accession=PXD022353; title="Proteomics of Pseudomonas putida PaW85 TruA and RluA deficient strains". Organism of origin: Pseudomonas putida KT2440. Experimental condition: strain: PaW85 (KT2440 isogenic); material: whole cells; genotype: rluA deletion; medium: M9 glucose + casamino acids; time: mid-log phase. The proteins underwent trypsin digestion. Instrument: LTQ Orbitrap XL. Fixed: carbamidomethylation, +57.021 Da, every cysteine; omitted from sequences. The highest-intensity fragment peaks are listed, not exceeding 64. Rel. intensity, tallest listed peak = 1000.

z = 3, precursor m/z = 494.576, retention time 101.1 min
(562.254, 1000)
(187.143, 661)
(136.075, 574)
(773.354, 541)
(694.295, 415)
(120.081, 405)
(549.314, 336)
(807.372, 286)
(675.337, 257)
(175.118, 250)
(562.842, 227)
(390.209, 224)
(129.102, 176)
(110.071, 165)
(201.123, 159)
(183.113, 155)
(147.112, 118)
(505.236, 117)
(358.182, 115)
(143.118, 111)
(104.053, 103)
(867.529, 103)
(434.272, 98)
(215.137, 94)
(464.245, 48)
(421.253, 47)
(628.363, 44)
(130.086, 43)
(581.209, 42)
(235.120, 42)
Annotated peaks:
175.118	y(1)
390.209	y(4)
505.236	y(5)
562.254	y(6)
675.337	y(7)
235.120	b(2)
581.209	b(5)
694.295	b(6)
807.372	b(7)
110.071	immonium H
Best hit: HPCDALLLGN[Deamidated]GASR - almost certain
PTMs: deamidation on N10
Calculated monoisotopic mass: 1480.7093 Da
Bonds covered: 8 of 13
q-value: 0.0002
Source protein: DUF4917 domain-containing protein (PP_1406, Q88N10)
Residues: 18-31
Residues the ladder does not order: H1-P2, C3-A5, G11-S13